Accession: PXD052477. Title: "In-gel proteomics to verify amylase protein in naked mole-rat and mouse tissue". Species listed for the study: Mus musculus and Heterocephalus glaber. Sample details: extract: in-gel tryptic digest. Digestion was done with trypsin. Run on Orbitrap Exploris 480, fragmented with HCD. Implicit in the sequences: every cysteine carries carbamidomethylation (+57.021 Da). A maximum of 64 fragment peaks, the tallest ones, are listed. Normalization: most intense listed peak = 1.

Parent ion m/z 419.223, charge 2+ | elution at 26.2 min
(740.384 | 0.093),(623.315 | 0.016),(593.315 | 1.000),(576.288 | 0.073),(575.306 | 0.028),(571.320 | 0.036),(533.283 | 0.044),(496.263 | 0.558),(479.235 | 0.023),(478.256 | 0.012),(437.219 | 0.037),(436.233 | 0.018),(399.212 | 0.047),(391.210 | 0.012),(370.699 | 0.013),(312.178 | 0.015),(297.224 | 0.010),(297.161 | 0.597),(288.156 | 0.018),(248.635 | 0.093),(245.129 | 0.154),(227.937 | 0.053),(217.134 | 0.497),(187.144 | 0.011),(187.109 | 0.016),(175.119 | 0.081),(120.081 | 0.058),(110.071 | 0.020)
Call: PFPPSHR (high, 99%)
Mods: none; Molecular formula: C39H56N12O9; Intensity explained: 93%; Bonds covered: 6 of 6; Peptide ends: one end was not made by the enzyme; Order taken from the database: none
Ions assigned:
m/z 110.07: H immonium
m/z 120.08: F immonium
m/z 175.12: y1
m/z 217.13: a2
m/z 245.13: b2
m/z 248.64: y4++
m/z 288.16: y5-H2O++
m/z 297.16: y5++
m/z 312.18: y2
m/z 370.70: y6++
m/z 399.21: y3
m/z 478.26: y4-H2O
m/z 479.24: y4-NH3
m/z 496.26: y4
m/z 575.31: y5-H2O
m/z 576.29: y5-NH3
m/z 593.32: y5
m/z 740.38: y6